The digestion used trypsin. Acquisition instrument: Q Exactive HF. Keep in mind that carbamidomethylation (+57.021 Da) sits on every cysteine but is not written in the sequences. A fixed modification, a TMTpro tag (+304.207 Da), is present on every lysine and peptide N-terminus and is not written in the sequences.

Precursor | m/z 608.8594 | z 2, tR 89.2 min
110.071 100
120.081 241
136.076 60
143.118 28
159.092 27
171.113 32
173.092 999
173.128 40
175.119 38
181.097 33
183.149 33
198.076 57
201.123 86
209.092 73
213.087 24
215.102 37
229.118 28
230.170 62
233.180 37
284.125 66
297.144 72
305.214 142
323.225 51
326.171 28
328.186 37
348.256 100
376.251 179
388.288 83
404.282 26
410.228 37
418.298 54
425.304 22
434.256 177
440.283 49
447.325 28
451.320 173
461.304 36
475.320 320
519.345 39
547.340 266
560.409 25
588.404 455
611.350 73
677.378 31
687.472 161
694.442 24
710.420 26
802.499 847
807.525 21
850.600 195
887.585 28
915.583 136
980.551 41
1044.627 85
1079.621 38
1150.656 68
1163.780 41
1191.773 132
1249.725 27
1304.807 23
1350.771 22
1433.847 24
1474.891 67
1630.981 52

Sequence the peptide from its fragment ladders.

Precursor record: m/z 608.8594 | charge 2+ | neutral mass 1215.704 Da.

From the N-terminus, the b series, with one proton (1.007) as its origin:
b1 376.251: +375.244 = A with the terminal +304.21
b2 475.320: +99.069 = V
b3 588.404: +113.084 = L/I
b4 687.472: +99.068 = V
b5 802.499: +115.027 = D
b6 915.583: +113.084 = L/I
b7 1044.627: +129.044 = E
Remainder from the last b ion to MH+ minus water: 154.07 = tentatively G + P, order unknown

Partial sequence: AVLVDLE[gap 154.07]. L is written for L/I.

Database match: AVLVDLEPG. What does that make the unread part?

154.07: PG, 154.074 by calculation
Whole peptide: calculated 1215.704 Da, measured 1215.704.

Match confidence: confident, 99%
Fragment matches:
173.092 y(2)
376.251 b(1)
475.320 b(2)
588.404 b(3)
687.472 b(4)
802.499 b(5)
915.583 b(6)
1044.627 b(7)
284.125 y(3)-H2O
348.256 a(1)
447.325 a(2)
560.409 a(3)
887.585 a(6)
201.123 internal DL-CO
215.102 internal VD
229.118 internal DL
328.186 internal LVD
305.214 tag ion